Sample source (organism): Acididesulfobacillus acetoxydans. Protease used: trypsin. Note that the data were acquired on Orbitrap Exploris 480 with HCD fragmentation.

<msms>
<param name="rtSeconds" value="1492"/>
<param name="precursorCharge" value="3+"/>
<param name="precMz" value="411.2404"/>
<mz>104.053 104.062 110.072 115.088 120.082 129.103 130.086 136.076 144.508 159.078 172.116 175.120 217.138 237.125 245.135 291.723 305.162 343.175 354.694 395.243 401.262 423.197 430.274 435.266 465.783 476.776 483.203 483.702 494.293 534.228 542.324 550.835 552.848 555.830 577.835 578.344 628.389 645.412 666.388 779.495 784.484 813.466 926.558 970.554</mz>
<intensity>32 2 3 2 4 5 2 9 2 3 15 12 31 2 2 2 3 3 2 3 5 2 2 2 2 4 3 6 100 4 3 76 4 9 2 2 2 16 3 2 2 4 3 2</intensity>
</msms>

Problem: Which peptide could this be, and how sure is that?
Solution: MLGERPLLFR
Estimated confidence: 99%

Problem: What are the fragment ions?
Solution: 104.053 imm. M; 120.082 imm. F; 175.120 y1+; 217.138 a2+; 245.135 b2+; 305.162 y2-NH3+; 343.175 internal-GER; 401.262 y6++; 465.783 y7++; 494.293 y8++; 542.324 y9-NH3++; 550.835 y9++; 628.389 y5-NH3+; 645.412 y5+; 784.484 y6-NH3+; 970.554 y8-NH3+